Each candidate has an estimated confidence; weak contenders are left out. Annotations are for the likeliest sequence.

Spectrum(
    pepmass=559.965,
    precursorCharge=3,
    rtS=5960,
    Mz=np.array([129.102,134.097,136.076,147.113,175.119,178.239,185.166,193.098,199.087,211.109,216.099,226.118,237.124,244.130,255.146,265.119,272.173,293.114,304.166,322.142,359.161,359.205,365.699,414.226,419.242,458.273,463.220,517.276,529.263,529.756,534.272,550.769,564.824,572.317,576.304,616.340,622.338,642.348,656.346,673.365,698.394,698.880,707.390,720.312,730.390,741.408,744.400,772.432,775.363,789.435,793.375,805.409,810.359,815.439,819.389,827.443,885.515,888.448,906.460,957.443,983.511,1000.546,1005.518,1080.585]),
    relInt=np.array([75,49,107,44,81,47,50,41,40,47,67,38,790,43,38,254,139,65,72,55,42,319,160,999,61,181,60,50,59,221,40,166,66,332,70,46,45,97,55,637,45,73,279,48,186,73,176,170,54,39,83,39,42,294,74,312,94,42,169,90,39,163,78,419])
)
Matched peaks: [(136.076, "imm Y"), (175.119, "y1"), (216.099, "int TN"), (237.124, "a2"), (244.130, "int DK"), (255.146, "y2-NH3"), (265.119, "b2"), (272.173, "y2"), (322.142, "b3"), (359.205, "y3"), (458.273, "y4"), (564.824, "y10²⁺"), (572.317, "y5"), (622.338, "y11²⁺"), (673.365, "y6"), (698.880, "y13-NH3²⁺"), (707.390, "y13²⁺"), (772.432, "y7"), (775.363, "b7-H2O"), (793.375, "b7"), (885.515, "y8"), (888.448, "b8-H2O"), (906.460, "b8"), (983.511, "y9-NH3"), (1000.546, "y9")]
Call: TYGLDKDLVTNVSPR
ID confidence: very high, 99%
Close rivals: none close
Elemental formula: C73H120N20O25; Calculated monoisotopic mass: 1676.8733 Da; Explained intensity: 48%; Bond coverage: 13 of 14; Protein match: Dihydropyrimidine dehydrogenase [NADP(+)] (dpyd-1, Q18164); Protein positions: 589-603; Residues whose order the peaks leave open: T1-Y2

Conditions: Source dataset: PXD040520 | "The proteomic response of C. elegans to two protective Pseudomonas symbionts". Sample organism: Caenorhabditis elegans. The study asks how two protective Pseudomonas isolates from the natural C. elegans microbiota change the host proteome. Wild-type worms were raised on peptone-free medium plates with lawns of P. lurida MYb11, P. fluorescens MYb115 or the control E. coli OP50, and were harvested as young adults, with four biological replicates per diet. The sample: material: whole body; genotype: wild type; treatment: Pseudomonas lurida MYb11; time: 12 h post L4 (young adult); medium: peptone-free medium plates. enzyme=trypsin. Peptides were fragmented with HCD and the spectra were recorded on Orbitrap Fusion Lumos.